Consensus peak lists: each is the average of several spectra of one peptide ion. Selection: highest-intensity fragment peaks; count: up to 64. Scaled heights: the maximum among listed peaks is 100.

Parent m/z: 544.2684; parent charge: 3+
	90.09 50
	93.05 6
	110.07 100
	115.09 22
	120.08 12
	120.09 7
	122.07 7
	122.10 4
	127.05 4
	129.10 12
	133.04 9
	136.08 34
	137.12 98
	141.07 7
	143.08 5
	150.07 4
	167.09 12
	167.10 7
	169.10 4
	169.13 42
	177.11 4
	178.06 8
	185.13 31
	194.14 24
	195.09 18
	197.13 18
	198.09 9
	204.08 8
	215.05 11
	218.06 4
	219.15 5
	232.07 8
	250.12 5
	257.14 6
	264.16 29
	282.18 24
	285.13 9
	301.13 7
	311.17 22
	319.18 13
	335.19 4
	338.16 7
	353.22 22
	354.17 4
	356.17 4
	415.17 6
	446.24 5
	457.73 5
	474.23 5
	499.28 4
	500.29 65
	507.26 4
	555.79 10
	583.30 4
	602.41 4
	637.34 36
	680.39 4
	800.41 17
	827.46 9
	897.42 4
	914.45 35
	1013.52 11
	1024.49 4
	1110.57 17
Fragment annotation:
imm H: 110.07
imm F: 120.08
imm C(cam): 133.04
imm Y: 136.08
a_2: 204.08
b_2: 232.07
Candidate peptides:
* AC(+57.02)GKPVNYH(+57.02)FAPR(+57.02) (very weak, 30%)
* AC(+57.02)GK(+57.02)PVNYHFAPR(+57.02) (very weak, 30%)
Localization is not certain.

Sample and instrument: Taxon: Escherichia coli. The peptide ions were fragmented by HCD.